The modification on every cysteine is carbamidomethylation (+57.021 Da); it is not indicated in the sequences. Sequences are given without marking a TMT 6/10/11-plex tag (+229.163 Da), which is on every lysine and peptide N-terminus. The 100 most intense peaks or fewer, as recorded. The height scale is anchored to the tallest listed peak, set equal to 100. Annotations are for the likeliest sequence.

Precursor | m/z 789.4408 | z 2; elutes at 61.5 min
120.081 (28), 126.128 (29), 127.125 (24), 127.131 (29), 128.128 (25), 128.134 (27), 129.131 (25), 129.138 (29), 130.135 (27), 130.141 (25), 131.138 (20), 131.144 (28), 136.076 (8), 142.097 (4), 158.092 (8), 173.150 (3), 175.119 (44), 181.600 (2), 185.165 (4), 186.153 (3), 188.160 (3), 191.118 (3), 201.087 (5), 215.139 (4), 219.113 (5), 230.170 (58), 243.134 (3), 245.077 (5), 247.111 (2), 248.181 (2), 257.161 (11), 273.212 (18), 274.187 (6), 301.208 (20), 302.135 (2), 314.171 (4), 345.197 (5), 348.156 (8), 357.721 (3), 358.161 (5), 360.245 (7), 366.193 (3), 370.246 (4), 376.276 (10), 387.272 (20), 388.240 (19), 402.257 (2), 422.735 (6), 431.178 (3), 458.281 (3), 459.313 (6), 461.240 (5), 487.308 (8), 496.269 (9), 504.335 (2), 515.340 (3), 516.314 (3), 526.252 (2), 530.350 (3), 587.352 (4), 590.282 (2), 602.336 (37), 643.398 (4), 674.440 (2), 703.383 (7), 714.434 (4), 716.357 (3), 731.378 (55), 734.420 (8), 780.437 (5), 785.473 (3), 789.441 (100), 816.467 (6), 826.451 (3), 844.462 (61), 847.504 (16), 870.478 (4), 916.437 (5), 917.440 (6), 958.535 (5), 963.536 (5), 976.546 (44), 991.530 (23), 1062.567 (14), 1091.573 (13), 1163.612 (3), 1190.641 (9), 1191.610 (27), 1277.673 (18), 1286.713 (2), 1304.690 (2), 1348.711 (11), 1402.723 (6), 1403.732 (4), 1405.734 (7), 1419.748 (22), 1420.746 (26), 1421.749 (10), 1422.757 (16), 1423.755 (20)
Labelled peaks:
y1: 175.119
y2: 274.187
y3: 387.272
y4: 516.314
y5: 587.352
y6: 734.420
y7: 847.504
y8: 976.546
y9: 1091.573
y10: 1190.641
y11: 1277.673
b1: 301.208
b2: 388.240
b3: 487.308
b4: 602.336
b5: 731.378
b6: 844.462
b7: 991.530
b8: 1062.567
b9: 1191.610
b10: 1304.690
y1-NH3: 158.092
y2-NH3: 257.161
y3-NH3: 370.246
y8-H2O: 958.535
b6-H2O: 826.451
a1: 273.212
a2: 360.245
a3: 459.313
a5: 703.383
a6: 816.467
a7: 963.536
a9: 1163.612
precursor-H2O 2+: 780.437
precursor 2+: 789.441
internal-FA-CO: 191.118
internal-AE: 201.087
internal-EL-CO: 215.139
internal-FA: 219.113
internal-EL: 243.134
internal-DE: 245.077
internal-SVD: 302.135
internal-AEI: 314.171
internal-FAE: 348.156
internal-DEL: 358.161
internal-SVDE: 431.178
internal-ELFA: 461.240
Imm-F: 120.081
cleaved tag: 230.170
reporter: 126.128
reporter: 127.125
reporter: 127.131
reporter: 128.128
reporter: 128.134
reporter: 129.131
reporter: 129.138
reporter: 130.135
reporter: 130.141
reporter: 131.138
reporter: 131.144
Candidates:
  ASVDELFAEIVR: confident
Elemental formula: C68[13C]4H117N16[15N]O22
Precursor error: +0.4 ppm
Bonds covered: 11 of 11
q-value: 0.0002
Protein match: Ras-related protein Rap-2b (Rap2b, P61227)
Protein positions: 151-162
Protein's organism: Rattus norvegicus
Measured neutral mass: 1576.867 Da
Residues whose order the peaks leave open: none

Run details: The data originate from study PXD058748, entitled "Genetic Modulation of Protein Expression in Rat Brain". Organism: Rattus norvegicus. Sample details: material: whole brain. enzyme=trypsin. Fragmentation: HCD; instrument: Orbitrap Fusion.